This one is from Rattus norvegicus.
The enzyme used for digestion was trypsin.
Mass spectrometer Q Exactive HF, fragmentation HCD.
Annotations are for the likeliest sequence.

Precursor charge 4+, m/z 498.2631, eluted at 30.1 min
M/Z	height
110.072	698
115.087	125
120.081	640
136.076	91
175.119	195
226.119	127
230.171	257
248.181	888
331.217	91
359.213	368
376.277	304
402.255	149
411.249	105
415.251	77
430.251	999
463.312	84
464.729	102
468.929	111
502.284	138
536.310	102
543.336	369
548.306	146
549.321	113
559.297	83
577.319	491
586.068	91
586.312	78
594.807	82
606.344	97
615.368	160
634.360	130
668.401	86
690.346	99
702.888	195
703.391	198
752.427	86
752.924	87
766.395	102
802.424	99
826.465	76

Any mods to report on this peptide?
Yes, record a TMT 6/10/11-plex tag on the N-terminus.

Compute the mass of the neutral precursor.
Multiplying (m/z − 1.00728) by 4 gives a neutral mass of 1989.023 Da.

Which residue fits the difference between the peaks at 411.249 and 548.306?
gap=137.057; residue=histidine (H); residue mass=137.059

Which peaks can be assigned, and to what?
{"175.119": "y1", "411.249": "y3", "548.306": "y4", "464.729": "y8²⁺", "594.807": "y10²⁺", "359.213": "b1", "430.251": "b2", "577.319": "b3", "802.424": "b5", "331.217": "a1", "402.255": "a2", "549.321": "a3", "226.119": "internal-PQ", "110.072": "imm(H)", "120.081": "imm(F)", "230.171": "whole tag"}

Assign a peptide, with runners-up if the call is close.
[+229.1629]-EAFPQFLADGHHHVR
Estimated probability: 99%

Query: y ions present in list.
y1, y3, y4, y8 and y10.